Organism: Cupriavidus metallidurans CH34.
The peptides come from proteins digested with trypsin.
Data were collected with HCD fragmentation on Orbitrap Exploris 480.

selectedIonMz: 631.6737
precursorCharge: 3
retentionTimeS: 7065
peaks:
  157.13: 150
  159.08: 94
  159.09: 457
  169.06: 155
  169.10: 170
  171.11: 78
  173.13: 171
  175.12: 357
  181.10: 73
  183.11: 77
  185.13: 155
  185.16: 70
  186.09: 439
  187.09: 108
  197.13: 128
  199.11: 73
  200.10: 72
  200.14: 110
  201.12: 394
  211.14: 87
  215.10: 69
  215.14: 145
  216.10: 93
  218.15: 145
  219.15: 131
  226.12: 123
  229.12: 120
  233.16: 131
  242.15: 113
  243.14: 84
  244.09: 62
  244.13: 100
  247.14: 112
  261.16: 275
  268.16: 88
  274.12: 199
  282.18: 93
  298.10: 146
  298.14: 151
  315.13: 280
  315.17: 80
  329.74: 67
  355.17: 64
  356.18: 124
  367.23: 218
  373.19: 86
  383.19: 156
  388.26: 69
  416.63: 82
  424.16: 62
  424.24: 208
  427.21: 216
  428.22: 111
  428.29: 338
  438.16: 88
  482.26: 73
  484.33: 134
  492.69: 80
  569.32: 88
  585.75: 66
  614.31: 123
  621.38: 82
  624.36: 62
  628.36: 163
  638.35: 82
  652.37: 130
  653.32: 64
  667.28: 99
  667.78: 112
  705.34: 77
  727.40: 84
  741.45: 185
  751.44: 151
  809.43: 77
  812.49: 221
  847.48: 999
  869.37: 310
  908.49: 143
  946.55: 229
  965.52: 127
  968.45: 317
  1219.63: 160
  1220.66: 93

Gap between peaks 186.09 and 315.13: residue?
Spacing 129.04 -> glutamate (E), residue mass 129.04.

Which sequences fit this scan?
ANELFVSWVPEHPLVR 0.99

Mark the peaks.
mz,ion
159.09,W immonium
169.06,b2-NH3
175.12,y1
186.09,b2
298.10,b3-NH3
315.13,b3
355.17,internal VSW-H2O
373.19,internal VSW
424.24,y7++
428.22,b4
484.33,y4
621.38,y5
705.34,b12++
847.48,y7
946.55,y8